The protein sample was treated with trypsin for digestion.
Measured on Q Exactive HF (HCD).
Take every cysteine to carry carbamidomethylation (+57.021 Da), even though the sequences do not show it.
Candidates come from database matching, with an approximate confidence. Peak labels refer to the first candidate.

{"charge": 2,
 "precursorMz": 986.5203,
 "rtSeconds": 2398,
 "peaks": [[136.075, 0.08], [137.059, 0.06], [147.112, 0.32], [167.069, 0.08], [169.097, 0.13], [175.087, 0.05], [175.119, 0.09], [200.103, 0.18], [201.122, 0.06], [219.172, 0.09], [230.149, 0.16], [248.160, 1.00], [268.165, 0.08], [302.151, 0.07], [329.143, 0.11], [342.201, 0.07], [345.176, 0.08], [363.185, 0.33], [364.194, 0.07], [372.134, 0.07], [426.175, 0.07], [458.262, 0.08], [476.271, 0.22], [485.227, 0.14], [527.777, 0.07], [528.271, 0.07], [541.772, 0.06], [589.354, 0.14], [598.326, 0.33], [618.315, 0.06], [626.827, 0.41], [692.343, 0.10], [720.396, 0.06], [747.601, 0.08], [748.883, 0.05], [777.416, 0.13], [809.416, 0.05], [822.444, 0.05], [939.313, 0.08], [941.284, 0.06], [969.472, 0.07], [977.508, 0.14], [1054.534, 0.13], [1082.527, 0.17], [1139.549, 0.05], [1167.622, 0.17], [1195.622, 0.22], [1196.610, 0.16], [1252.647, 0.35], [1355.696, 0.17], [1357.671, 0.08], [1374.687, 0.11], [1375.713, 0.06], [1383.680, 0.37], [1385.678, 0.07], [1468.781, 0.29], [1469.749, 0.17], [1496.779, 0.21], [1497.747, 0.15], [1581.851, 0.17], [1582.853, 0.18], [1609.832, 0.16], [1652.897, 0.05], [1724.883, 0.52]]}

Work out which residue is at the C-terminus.
It is lysine (K).

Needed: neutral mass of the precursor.
1971.026 Da, obtained as 2 × (m/z − 1.00728).

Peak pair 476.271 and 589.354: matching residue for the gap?
Delta = 113.083; match: leucine or isoleucine (L/I) (residue mass 113.084).

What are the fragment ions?
147.112 (y1+ +K); 248.160 (y2+ +T); 363.185 (y3+ +D); 476.271 (y4+ +L); 589.354 (y5+ +L); 720.396 (y6+ +M); 777.416 (y7+ +G); 1374.687 (y12+); 822.444 (y14++ +LR); 200.103 (b2+ +AQ); 329.143 (b3+ +E); 598.326 (b5+ +LR); 809.416 (b7+ +PN); 969.472 (b8+ +C); 485.227 (b8++); 1082.527 (b9+ +L); 541.772 (b9++); 1195.622 (b10+ +L); 1252.647 (b11+ +G); 626.827 (b11++); 1383.680 (b12+ +M); 692.343 (b12++); 1496.779 (b13+ +L); 748.883 (b13++); 1609.832 (b14+ +L); 1724.883 (b15+ +D); 230.149 (y2-H2O+); 345.176 (y3-H2O+); 458.262 (y4-H2O+); 1357.671 (y12-NH3+); 618.315 (b11-NH3++); 1167.622 (a10+); 1355.696 (a12+); 1581.851 (a14+); 977.508 (p-H2O++); 302.151 (internal-LGM); 342.201 (internal-LLD); 372.134 (internal-PNC); 1582.853 (a14+ iso1)

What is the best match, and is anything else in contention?
AQELRPNCLLGMLLDTK
P(correct): 0.99